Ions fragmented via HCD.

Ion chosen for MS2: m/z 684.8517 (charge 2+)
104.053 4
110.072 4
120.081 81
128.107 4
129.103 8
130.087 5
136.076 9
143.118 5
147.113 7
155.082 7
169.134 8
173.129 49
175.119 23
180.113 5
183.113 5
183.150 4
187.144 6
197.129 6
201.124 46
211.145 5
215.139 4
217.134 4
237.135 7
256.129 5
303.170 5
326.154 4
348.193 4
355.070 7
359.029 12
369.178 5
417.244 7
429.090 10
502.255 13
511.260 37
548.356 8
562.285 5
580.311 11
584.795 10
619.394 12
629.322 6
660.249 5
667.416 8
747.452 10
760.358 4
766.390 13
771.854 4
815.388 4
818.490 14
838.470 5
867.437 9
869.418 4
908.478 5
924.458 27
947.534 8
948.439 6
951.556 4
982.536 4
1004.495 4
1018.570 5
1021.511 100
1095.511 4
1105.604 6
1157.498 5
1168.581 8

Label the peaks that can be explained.
175.119 y1 +R, 417.244 y3 +LE, 580.311 y4 +Y, 766.390 y5 +W, 867.437 y6 +T, 924.458 y7 +G, 1021.511 y8 +P, 511.260 y8^2, 1168.581 y9 +F, 584.795 y9^2, 201.124 b2 +SL, 348.193 b3 +F, 1004.495 y8-NH3, 502.255 y8-H2O^2, 183.113 b2-H2O, 173.129 a2, 155.082 int. PG, 256.129 int. PGT, 120.081 immonium F, 136.076 immonium Y

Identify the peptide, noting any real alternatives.
  SLFPGTWYLER (0.99)
Probably mixed in: VHPPMPSSLSAEAQAFLLR [z=3] - 237.135 b2, 548.356 y4, 562.285 b5, 619.394 y5, 747.452 y6, 818.490 y7, 947.534 y8, 1018.570 y9, 1105.604 y10